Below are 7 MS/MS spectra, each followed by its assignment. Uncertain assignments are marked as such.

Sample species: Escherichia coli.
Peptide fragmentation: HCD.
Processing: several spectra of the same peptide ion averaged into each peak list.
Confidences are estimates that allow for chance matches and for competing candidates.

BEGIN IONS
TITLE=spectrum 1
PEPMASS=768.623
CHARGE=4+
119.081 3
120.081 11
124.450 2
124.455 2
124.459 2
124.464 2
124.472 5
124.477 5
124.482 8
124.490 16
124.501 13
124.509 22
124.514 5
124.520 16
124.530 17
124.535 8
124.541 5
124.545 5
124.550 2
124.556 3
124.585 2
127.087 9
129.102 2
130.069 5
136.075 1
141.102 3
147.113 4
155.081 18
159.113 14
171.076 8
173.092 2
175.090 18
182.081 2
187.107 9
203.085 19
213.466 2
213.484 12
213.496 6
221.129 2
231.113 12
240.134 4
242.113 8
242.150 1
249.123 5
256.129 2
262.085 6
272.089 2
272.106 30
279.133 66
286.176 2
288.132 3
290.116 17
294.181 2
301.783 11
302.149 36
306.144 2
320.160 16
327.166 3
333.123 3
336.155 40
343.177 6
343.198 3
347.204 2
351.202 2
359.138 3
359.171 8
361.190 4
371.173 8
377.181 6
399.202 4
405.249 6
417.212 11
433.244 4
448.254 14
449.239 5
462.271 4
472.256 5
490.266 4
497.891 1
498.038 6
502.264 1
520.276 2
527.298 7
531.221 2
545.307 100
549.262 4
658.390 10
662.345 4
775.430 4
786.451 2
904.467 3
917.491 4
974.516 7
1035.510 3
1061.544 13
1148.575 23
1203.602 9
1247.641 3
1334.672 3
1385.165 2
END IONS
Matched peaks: 347.204 y3+ +TAR | 549.262 y5+ +SD | 662.345 y6+ +I | 775.430 y7+ +I | 904.467 y8+ +E | 1035.510 y9+ +M | 1203.602 y11+ +PA | 974.516 b9+ | 120.081 F immonium
Peptide call: MNRALLFGAMM(+15.99)GARTC(+57.02)APAMEIISDTAR, probability 0.30; or M(+15.99)NRALLFGAMMGARTC(+57.02)APAMEIISDTAR, probability 0.30; or MNRALLFGAM(+15.99)MGARTC(+57.02)APAMEIISDTAR, probability 0.25; or something else, probability 0.15
The site of the modification is ambiguous.
Protein match: Putative transport protein YbjL (ybjL, P60869); Position in protein: 500-527

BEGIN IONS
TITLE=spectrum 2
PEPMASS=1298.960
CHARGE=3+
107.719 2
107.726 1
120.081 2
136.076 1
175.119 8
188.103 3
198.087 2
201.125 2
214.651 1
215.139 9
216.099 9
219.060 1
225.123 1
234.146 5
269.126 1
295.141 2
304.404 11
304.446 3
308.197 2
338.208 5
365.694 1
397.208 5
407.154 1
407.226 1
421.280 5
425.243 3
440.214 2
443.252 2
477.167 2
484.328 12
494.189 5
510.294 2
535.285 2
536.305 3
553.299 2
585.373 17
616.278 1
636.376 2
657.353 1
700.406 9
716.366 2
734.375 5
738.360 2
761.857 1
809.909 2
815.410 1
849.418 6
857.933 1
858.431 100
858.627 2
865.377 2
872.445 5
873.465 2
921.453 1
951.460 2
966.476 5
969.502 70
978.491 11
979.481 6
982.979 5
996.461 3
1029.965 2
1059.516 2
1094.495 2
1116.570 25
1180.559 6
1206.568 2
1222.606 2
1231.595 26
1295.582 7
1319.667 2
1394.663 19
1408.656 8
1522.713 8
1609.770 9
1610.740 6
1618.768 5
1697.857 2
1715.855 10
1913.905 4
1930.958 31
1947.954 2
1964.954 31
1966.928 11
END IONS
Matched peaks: 175.119 y1+ +R | 484.328 y4+ +PIV | 585.373 y5+ +T | 700.406 y6+ +D | 815.410 y7+ +D | 872.445 y8+ +G | 969.502 y9+ +P | 1116.570 y10+ +F | 1231.595 y11+ +D | 1394.663 y12+ +Y | 1522.713 y13+ +Q | 761.857 y13++ | 1609.770 y14+ +S | 1964.954 y17+ +ELL | 982.979 y17++ | 1947.954 y17-NH3+ | 1913.905 b16-NH3+ | 188.103 SQ-CO internal | 198.087 SQ-H2O internal | 201.125 LS internal | 216.099 SQ internal | 407.154 QYD internal | 443.252 ELLS internal | 494.189 SQYD internal | 120.081 F immonium | 136.076 Y immonium
Peptide call: MVDDEELLELVEMEVRELLSQYDFPGDDTPIVR, probability 0.90
Molecular formula: C170H268N40O60S2; Share of listed intensity explained: 46%

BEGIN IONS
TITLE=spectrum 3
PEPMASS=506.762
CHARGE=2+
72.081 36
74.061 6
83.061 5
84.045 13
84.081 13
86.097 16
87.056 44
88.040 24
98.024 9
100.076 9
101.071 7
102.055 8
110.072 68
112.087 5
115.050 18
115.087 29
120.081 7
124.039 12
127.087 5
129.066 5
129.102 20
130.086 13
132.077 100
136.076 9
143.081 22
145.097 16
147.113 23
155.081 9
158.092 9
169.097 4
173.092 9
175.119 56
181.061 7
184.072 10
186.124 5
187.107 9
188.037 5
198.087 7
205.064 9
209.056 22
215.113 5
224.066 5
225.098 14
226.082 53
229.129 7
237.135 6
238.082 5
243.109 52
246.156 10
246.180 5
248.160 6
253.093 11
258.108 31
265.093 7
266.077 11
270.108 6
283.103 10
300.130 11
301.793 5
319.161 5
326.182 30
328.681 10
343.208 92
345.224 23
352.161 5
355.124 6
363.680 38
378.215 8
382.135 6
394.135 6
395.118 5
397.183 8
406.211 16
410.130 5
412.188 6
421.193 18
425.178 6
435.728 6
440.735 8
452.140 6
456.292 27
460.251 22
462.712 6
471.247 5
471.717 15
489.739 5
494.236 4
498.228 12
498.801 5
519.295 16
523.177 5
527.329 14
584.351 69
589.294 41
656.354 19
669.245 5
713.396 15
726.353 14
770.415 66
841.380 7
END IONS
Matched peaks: 175.119 y1+ +R | 246.156 y2+ +A | 343.208 y3+ +P | 456.292 y4+ +I | 527.329 y5+ +A | 584.351 y6+ +G | 713.396 y7+ +E | 770.415 y8+ +G | 243.109 b2+ +NQ | 300.130 b3+ +G | 158.092 y1-NH3+ | 229.129 y2-NH3+ | 326.182 y3-NH3+ | 440.735 y9-H2O++ | 225.098 b2-H2O+ | 226.082 b2-NH3+ | 283.103 b3-NH3+ | 87.056 a1+ | 215.113 a2+ | 258.108 EGA internal | 84.045 E-H2O immonium | 86.097 L/I immonium | 101.071 Q immonium | 102.055 E immonium | 112.087 R-NH3 immonium
Peptide call: NQGEGAIPAR, probability 0.99
Molecular formula: C41H69N15O15; Share of listed intensity explained: 41%; Protein match: FKBP-type 22 kDa peptidyl-prolyl cis-trans isomerase (fklB, P0A9L3); Position in protein: 110-119

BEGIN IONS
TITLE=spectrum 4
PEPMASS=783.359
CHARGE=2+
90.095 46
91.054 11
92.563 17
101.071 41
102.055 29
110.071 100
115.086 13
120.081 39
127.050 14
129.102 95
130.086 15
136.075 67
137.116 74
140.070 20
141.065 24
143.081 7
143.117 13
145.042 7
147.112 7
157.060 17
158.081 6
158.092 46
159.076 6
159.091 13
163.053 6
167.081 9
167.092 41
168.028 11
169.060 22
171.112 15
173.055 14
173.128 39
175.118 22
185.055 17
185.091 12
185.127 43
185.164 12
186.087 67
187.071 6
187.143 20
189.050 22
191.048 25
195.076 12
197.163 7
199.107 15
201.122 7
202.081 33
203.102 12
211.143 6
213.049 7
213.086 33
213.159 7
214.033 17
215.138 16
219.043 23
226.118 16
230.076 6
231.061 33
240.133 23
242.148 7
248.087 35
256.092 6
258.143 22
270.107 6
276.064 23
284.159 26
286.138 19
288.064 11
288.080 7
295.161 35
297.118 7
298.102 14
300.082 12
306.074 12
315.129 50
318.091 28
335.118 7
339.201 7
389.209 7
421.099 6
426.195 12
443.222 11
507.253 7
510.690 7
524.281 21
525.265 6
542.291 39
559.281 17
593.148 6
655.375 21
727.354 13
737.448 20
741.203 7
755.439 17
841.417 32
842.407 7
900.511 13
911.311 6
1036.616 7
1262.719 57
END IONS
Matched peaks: 248.087 y2+ +ND | 335.118 y3+ +S | 186.087 b2+ +NA | 315.129 b3+ +E | 443.222 b4+ +K | 542.291 b5+ +V | 655.375 b6+ +L | 230.076 y2-H2O+ | 231.061 y2-NH3+ | 318.091 y3-NH3+ | 421.099 y4-NH3+ | 593.148 y6-NH3+ | 169.060 b2-NH3+ | 297.118 b3-H2O+ | 298.102 b3-NH3+ | 426.195 b4-NH3+ | 524.281 b5-H2O+ | 525.265 b5-NH3+ | 158.092 a2+ | 276.064 GDC internal | 286.138 LGD internal | 288.064 DCS-H2O internal | 306.074 DCS internal | 102.055 E immonium
Peptide call: NAEKVLSTLGDCSND, probability 0.99
Molecular formula: C62H104N18O27S; Share of listed intensity explained: 25%; Protein match: Uncharacterized protein YkfB (ykfB, P77162); Position in protein: 141-155

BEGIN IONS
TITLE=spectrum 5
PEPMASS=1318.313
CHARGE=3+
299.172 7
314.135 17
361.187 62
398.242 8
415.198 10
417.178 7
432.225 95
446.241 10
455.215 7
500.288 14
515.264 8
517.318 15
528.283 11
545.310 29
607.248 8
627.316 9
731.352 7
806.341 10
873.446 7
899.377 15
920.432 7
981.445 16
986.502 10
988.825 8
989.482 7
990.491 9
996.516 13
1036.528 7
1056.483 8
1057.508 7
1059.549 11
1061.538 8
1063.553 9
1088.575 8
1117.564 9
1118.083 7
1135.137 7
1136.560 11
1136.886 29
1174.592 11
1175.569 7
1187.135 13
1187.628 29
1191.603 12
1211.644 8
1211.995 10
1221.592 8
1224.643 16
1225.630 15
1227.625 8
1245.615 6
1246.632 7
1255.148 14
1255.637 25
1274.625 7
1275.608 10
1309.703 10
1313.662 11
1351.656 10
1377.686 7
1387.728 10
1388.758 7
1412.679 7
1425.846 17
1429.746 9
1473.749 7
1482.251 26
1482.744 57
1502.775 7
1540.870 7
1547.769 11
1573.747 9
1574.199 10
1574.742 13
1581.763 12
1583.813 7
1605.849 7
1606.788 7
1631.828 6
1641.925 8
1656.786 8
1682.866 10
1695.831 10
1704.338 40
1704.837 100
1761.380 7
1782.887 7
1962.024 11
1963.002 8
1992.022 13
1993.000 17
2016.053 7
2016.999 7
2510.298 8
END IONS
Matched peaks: 920.432 y8+ | 1057.508 y9+ +H | 1275.608 y11+ +AF | 1412.679 y12+ +H | 1782.887 y16+ | 1993.000 y18+ +PI | 1061.538 y19++ +E | 1118.083 y20++ +I | 1191.603 y21++ +F | 2510.298 y23+ +GA | 1255.637 y23++ | 1377.686 y25++ +ED | 1482.744 y27++ +PI | 1605.849 y29++ +DM | 1704.837 y31++ +PT | 1761.380 y32++ +L | 361.187 b3+ +NVF | 432.225 b4+ +A | 545.310 b5+ +L | 989.482 b9+ | 1246.632 y23-H2O++ | 1473.749 y27-H2O++ | 1695.831 y31-H2O++ | 415.198 b4-NH3+ | 528.283 b5-NH3+ | 517.318 a5+ | 314.135 PTD internal | 455.215 PIED internal
Peptide call: NVFALPTDMPIEDGAFIEPITVGLHAFHLAQGC(+57.02)EN(+0.98)K, probability 0.90
Molecular formula: C178H270N44O54S2; Share of listed intensity explained: 44%; Protein match: Galactitol 1-phosphate 5-dehydrogenase (gatD, P0A9S3); Position in protein: 127-162

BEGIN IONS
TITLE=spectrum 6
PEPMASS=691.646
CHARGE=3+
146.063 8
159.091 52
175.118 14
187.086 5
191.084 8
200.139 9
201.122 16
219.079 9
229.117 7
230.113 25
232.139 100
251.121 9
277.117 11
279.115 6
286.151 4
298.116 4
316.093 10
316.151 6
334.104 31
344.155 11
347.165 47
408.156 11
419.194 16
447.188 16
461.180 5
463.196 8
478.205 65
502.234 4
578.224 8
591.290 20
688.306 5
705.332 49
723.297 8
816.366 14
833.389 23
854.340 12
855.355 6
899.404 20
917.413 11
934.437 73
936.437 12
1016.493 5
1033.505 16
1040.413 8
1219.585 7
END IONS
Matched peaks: 175.118 y1+ +R | 232.139 y2+ +G | 347.165 y3+ +N(+0.98) | 478.205 y4+ +M | 591.290 y5+ +I | 705.332 y6+ +N | 833.389 y7+ +Q | 934.437 y8+ +T | 1033.505 y9+ +V | 1219.585 y10+ +W | 219.079 b2+ +MS | 334.104 b3+ +D | 447.188 b4+ +I | 578.224 b5+ +M | 854.340 b7+ +FE | 1040.413 b8+ +W | 461.180 y4-NH3+ | 688.306 y6-NH3+ | 816.366 y7-NH3+ | 917.413 y8-NH3+ | 316.093 b3-H2O+ | 191.084 a2+ | 419.194 a4+ | 201.122 VT internal | 229.117 DI internal | 230.113 TQ internal | 251.121 MF-CO internal | 277.117 FE internal | 279.115 MF internal | 286.151 WV internal | 316.151 SDI internal | 344.155 TQN internal | 408.156 MFE internal | 463.196 FEW internal | 159.091 W immonium | 855.355 b7+ iso1
Peptide call: MSDIMFEWVTQNIMN(+0.98)GR, probability 0.99
Molecular formula: C89H137N23O28S3; Share of listed intensity explained: 91%; Protein match: CDP-diacylglycerol--serine O-phosphatidyltransferase PssA (pssA, P23830); Position in protein: 179-195

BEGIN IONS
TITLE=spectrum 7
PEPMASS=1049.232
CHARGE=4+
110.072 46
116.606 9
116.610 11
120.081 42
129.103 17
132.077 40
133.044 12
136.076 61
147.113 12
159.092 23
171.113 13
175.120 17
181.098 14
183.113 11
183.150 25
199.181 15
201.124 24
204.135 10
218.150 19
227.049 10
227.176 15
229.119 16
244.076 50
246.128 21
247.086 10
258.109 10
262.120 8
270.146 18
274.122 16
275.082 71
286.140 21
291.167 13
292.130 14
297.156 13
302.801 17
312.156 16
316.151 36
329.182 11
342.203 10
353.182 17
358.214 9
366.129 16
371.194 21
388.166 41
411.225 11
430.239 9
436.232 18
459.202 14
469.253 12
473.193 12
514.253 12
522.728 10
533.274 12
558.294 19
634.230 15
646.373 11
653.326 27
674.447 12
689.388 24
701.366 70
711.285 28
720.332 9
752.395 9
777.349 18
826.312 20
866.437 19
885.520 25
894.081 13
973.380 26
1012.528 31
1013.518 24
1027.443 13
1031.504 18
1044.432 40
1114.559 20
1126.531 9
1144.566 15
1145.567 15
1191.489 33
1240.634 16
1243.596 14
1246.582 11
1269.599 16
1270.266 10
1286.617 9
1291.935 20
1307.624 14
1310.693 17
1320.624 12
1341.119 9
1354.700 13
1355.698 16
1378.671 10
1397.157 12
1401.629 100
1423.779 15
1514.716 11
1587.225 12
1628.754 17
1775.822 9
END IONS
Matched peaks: 175.120 y1+ +R | 436.232 y3+ +FN | 711.285 y5+ +C(+57.02)D | 826.312 y6+ +D | 973.380 y7+ +F | 1044.432 y8+ +A | 1191.489 y9+ +F | 1401.629 y11+ +PI | 1514.716 y12+ +I | 1628.754 y13+ +N | 1775.822 y14+ +F | 1320.624 y22++ | 1269.599 y34+++ | 275.082 b2+ +NC(+57.02) | 388.166 b3+ +L | 459.202 b4+ +A | 720.332 b14++ | 894.081 b25+++ | 1397.157 b26++ +I | 247.086 a2+ | 342.203 LVE internal | 358.214 PIF internal | 110.072 H immonium | 120.081 F immonium | 133.044 C(cam) immonium | 136.076 Y immonium
Peptide call: NC(+57.02)LAYIHGHSAGGTN(+0.98)PSLVEAMHFNIPIFAFDC(+57.02)DFNR, probability 0.90
Molecular formula: C186H269N51O55S3; Share of listed intensity explained: 36%